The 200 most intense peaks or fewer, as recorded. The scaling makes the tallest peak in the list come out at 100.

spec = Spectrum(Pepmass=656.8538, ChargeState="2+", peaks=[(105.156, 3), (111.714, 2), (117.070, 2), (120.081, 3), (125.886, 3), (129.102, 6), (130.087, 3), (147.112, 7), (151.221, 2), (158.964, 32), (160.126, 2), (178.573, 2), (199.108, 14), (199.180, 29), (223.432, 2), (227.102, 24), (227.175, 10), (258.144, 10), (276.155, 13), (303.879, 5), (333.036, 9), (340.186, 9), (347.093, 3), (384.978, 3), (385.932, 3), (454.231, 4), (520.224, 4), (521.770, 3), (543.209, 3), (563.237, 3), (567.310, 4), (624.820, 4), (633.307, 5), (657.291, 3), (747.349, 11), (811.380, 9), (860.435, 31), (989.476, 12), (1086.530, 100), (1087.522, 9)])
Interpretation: LLPELNLEDEK, 99%
Mods: none | Monoisotopic mass: 1311.6922 Da | Intensity explained: 72% | Backbone bonds with an ion: 8 of 10 | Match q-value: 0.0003 | Protein's organism: Nitrososphaera viennensis | Precursor neutral mass: 1311.693 Da | Residues whose order the peaks leave open: E8-D9
Annotation: [(129.102, "y1-H2O"), (130.087, "y1-NH3"), (147.112, "y1"), (199.108, "internal PE-CO"), (199.180, "a2"), (227.102, "internal PE"), (227.175, "b2"), (258.144, "y2-H2O"), (276.155, "y2"), (340.186, "internal LPE"), (454.231, "internal PELN"), (520.224, "y4"), (567.310, "internal PELNL"), (633.307, "y5"), (747.349, "y6"), (860.435, "y7"), (989.476, "y8"), (1086.530, "y9")]

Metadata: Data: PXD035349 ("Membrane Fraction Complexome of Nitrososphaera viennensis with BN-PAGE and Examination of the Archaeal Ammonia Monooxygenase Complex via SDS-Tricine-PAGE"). The sample under study is from Nitrososphaera viennensis EN76. Sample conditions: strain: EN76; material: membrane fraction; medium: freshwater medium with ammonium chloride and pyruvate; setting: continuous bioreactor culture; extract: n-dodecyl-beta-D-maltoside solubilised membrane proteins, gel bands. Peptides were generated by digestion with trypsin. Run on Q Exactive HF. The peak lists were processed by MaxQuant, which moves fragments of known charge to their 1+ m/z.